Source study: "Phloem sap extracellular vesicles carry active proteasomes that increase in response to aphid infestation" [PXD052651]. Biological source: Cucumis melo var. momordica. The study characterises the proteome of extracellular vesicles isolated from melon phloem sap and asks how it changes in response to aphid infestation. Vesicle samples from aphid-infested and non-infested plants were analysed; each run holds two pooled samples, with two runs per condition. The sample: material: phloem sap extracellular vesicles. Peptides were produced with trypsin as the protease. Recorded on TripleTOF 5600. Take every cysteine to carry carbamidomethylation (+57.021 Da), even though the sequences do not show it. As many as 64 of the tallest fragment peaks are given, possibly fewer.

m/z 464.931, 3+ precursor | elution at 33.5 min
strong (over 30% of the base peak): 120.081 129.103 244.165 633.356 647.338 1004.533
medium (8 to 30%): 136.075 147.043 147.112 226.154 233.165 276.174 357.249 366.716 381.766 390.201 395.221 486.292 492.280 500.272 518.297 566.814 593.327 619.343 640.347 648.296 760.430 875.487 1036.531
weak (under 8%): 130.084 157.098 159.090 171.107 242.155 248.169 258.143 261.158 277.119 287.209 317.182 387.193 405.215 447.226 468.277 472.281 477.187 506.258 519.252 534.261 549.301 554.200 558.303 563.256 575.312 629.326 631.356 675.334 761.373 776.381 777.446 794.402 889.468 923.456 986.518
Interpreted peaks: y1 (147.112), y2 (244.165), y3 (357.249), y4 (486.292), y5 (633.356), y5²⁺ (317.182), y7 (875.487), y8 (1004.533), y9²⁺ (566.814), y10²⁺ (640.347), b2 (261.158), b4 (518.297), b5 (647.338), b6 (760.430), b8 (1036.531), b9²⁺ (575.312), y1-H2O (129.103), y1-NH3 (130.084), y2-H2O (226.154), y4-H2O (468.277), y8-H2O (986.518), y9-NH3²⁺ (558.303), b5-H2O (629.326), b7-H2O (889.468), a2 (233.165), a5 (619.343), internal KE (258.143), internal FE (277.119), internal EIF (390.201), internal FKE (405.215), internal KEEI (500.272), immonium F (120.081)
Ranking:
#1 LFKEEIFEIPK (confidence 0.99)
Calculated mass: 1391.7701 Da
Bonds covered: 10 of 10
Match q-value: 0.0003
Measured neutral mass: 1391.771 Da
Order taken from the database: none